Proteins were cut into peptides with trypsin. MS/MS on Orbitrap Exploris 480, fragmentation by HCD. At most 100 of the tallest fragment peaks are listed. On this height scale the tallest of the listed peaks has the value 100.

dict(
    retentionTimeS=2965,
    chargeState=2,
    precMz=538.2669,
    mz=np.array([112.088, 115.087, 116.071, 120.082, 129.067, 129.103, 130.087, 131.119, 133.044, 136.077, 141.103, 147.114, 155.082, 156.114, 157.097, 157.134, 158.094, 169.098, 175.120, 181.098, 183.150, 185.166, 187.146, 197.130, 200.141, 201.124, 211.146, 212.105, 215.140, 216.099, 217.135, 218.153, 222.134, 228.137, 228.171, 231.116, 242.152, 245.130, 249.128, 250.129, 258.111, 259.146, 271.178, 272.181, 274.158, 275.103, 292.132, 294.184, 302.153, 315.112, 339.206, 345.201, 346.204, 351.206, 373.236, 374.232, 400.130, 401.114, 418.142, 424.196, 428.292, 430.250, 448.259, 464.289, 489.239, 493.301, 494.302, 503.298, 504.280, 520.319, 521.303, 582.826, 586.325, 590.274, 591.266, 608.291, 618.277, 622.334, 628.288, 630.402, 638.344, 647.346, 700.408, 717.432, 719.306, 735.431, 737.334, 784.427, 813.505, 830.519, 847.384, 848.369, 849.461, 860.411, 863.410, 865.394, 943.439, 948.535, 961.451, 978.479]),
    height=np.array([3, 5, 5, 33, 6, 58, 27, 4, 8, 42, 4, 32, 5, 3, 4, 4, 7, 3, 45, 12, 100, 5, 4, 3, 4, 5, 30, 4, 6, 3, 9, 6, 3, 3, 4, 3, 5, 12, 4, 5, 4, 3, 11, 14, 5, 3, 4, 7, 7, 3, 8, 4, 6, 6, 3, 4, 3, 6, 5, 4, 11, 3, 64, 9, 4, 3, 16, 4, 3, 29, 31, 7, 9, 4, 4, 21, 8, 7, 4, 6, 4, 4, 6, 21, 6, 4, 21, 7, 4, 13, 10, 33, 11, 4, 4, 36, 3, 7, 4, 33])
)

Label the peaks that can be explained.
147.114 y1 +K
294.184 y2 +F
351.206 y3 +G
448.259 y4 +P
608.291 y5 +C[+57.0215]
737.334 y6 +E
865.394 y7 +Q
978.479 y8 +L
211.146 b2 +PL
339.206 b3 +Q
129.103 y1-H2O
130.087 y1-NH3
430.250 y4-H2O
591.266 y5-NH3
847.384 y7-H2O
848.369 y7-NH3
424.196 y7-H2O^2
961.451 y8-NH3
183.150 a2
155.082 internal-PG
242.152 internal-LQ
258.111 internal-QE
302.153 internal-PGF
315.112 internal-C[+57.0215]PG
400.130 internal-QEC[+57.0215]-H2O
418.142 internal-QEC[+57.0215]
120.082 imm F
133.044 imm C(cam)

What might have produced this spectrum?
  PLQEC[+57.0215]PGFK [0.99]